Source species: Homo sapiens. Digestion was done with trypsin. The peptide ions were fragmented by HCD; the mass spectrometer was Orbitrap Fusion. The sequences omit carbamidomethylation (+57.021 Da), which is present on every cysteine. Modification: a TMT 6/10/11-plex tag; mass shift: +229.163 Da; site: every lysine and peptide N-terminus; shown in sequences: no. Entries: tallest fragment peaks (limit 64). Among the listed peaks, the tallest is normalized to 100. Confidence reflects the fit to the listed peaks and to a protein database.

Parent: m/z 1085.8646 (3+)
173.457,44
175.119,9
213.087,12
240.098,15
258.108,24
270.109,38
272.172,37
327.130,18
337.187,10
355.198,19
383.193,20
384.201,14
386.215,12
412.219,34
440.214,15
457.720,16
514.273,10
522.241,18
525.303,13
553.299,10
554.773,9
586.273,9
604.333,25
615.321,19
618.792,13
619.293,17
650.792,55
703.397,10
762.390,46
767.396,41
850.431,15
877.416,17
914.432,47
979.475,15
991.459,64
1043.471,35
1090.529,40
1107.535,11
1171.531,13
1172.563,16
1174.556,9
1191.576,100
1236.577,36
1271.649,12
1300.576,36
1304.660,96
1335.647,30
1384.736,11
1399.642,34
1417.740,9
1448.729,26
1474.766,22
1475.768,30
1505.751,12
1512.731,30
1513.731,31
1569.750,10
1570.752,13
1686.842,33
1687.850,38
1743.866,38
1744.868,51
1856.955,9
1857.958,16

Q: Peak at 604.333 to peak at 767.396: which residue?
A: Observed difference: 163.063. Matching residue: tyrosine (Y). Residue mass: 163.063.

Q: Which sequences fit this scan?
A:
1. M(+15.99)LNYM(+15.99)EQEVIGPDGIITVNDFTQNPR, 99%

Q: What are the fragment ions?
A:
y1 175.12
y2 272.17
y3 386.22
y4 514.27
y5 615.32
y6 762.39
y7 877.42
y8 991.46
y9 1090.53
y10 1191.58
y11 1304.66
y12 1417.74
y13 1474.77
y15 1686.84
y16 1743.87
y17 1856.96
b3 604.33
b4 767.40
b5 914.43
b6 1043.47
b7 1171.53
b8 1300.58
b9 1399.64
b10 1512.73
b11 1569.75
y10-NH3 1174.56
b4-CH4SO 703.40
b5-CH4SO 850.43
b6-CH4SO 979.48
b7-CH4SO 1107.54
b8-CH4SO 1236.58
b9-CH4SO 1335.65
b10-CH4SO 1448.73
b11-CH4SO 1505.75
int PD 213.09
int EQ-H2O 240.10
int EQ 258.11
int GPD 270.11
int GPDG 327.13
int IGPD 383.19
y13+i 1475.77
b10+i 1513.73
b11+i 1570.75
y15+i 1687.85
y16+i 1744.87
y17+i 1857.96

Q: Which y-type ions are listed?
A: y1, y2, y3, y4, y5, y6, y7, y8, y9, y10, y11, y12, y13, y15, y16 and y17.

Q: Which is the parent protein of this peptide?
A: Ropporin-1A (ROPN1, Q9HAT0), residues 183 to 208.

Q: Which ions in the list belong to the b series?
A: b3, b4, b5, b6, b7, b8, b9, b10 and b11.